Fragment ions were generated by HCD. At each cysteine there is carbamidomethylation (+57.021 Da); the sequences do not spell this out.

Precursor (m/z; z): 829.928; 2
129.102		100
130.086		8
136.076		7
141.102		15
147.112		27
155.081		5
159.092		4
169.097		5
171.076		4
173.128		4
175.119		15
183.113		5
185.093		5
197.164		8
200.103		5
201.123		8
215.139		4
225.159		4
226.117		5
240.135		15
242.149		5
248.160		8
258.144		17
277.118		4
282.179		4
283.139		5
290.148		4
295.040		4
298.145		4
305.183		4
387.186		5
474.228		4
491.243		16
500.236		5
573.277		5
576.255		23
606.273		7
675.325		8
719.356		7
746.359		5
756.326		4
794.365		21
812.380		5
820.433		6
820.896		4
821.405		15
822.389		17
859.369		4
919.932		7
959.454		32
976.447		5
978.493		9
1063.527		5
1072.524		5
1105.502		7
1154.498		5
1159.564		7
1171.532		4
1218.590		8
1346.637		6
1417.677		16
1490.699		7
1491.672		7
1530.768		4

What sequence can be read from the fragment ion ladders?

Charge 2+ and m/z 829.928 put the neutral mass of the precursor at 1657.841 Da.

y ions read from the C-terminal end; the starting point is water plus a proton (19.018):
y1 147.112: +128.094 = K
y2 248.160: +101.048 = T
y4 491.243: +243.083 = a gap, perhaps D + Q, or E + N, or G + W
y5 606.273: +115.030 = D
y6 719.356: +113.083 = L/I
y8 976.447: +257.091 = a gap, perhaps C(+57.02) + P, or E + Q
y9 1105.502: +129.055 = E
y10 1218.590: +113.088 = L/I
y11 1346.637: +128.047 = Q
y12 1417.677: +71.040 = A
y13 1530.768: +113.091 = L/I
The gap from the last y ion to the whole peptide (MH+) is 128.08, which corresponds to K

Combined: KLAQLE(257.091 Da)LD(243.083 Da)TK. These steps give only the mass of each gap. Each L may be isoleucine.

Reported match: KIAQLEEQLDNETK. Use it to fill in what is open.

- EQ: calculated 257.101, observed 257.091
- NE: calculated 243.086, observed 243.083
Total: 1657.852 Da calculated, 1657.841 Da from the precursor.

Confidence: confident
Peak labels: y1-H2O 129.10, y1-NH3 130.09, y1 147.11, b2-NH3 225.16, y2 248.16, y4 491.24, internal QLEE 500.24, y5 606.27, y6 719.36, y8 976.45, y9 1105.50, y10 1218.59, y11 1346.64, y12 1417.68, y13 1530.77